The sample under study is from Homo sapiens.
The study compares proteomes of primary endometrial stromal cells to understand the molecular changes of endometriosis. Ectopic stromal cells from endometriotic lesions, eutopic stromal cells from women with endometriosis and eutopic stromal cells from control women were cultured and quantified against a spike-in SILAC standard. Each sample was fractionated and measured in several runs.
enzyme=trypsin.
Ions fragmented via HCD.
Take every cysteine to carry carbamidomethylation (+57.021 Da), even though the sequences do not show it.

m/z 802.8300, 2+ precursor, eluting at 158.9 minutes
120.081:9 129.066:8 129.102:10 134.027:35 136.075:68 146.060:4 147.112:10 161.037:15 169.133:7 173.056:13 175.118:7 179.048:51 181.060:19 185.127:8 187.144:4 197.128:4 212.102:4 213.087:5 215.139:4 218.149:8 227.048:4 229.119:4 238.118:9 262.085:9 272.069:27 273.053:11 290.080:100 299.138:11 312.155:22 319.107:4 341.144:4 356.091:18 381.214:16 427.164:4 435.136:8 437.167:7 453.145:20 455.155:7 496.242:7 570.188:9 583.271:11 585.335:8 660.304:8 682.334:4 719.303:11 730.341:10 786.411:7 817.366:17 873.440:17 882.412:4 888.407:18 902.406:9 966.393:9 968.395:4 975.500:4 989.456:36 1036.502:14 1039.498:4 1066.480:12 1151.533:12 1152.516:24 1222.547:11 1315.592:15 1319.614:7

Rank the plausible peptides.
CQ(deam)YYTASFSDYAK
Match confidence: 99%

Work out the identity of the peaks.
147.112 [y1] | 218.149 [y2] | 381.214 [y3] | 496.242 [y4] | 583.271 [y5] | 730.341 [y6] | 817.366 [y7] | 888.407 [y8] | 989.456 [y9] | 1152.516 [y10] | 1315.592 [y11] | 290.080 [b2] | 453.145 [b3] | 129.102 [y1-H2O] | 272.069 [b2-H2O] | 273.053 [b2-NH3] | 435.136 [b3-H2O] | 262.085 [a2] | 437.167 [int SFSD] | 120.081 [imm(F)] | 136.075 [imm(Y)]

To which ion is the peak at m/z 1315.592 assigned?
m/z 1315.592 is due to y11, that is, the last 11 residues (YYTASFSDYAK), charge 1+.

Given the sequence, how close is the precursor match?
Calc. m/z 802.8323, error -2.9 ppm.

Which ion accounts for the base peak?
Peak at m/z 290.080, assigned b2: the first 2 residues (CQ), charge 1+.

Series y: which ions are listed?
y1, y2, y3, y4, y5, y6, y7, y8, y9, y10 and y11.